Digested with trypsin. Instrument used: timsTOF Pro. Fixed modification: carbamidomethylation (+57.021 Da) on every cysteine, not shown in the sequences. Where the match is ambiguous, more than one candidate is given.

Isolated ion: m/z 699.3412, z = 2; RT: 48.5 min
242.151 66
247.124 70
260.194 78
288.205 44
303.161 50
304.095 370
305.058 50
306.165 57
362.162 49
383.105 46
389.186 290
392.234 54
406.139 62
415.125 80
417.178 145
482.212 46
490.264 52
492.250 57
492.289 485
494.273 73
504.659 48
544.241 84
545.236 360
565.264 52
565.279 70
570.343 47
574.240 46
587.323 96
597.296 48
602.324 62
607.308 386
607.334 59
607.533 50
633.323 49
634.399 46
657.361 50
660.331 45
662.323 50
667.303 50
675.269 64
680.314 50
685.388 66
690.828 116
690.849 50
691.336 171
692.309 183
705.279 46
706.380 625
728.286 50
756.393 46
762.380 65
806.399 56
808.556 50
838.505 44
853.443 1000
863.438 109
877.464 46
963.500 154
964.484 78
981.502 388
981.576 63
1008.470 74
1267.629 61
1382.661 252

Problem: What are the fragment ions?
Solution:
  242.15 internal LQ
  260.19 y2
  304.10 b3
  389.19 a4
  417.18 b4
  492.29 y4
  545.24 b5
  607.31 y5
  690.83 parent-17^2
  691.34 parent-17^2 13C
  692.31 b6
  706.38 y6
  853.44 y7
  963.50 y8-18
  964.48 y8-17
  981.50 y8

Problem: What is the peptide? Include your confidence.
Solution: MGDLQFVDTMIK
Match confidence: almost certain, 99%

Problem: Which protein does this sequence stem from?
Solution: Acetyl-CoA acetyltransferase (CCNA_00544, A0A0H3C5Q0), residues 133 to 144.

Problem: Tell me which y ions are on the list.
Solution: y2, y4, y5, y6, y7 and y8.

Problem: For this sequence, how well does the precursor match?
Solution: That is an error of -3.7 ppm, since the calculated m/z is 699.3438.

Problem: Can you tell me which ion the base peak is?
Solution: The identity of the m/z 853.443 peak is y7: the last 7 residues (FVDTMIK), charge 1+.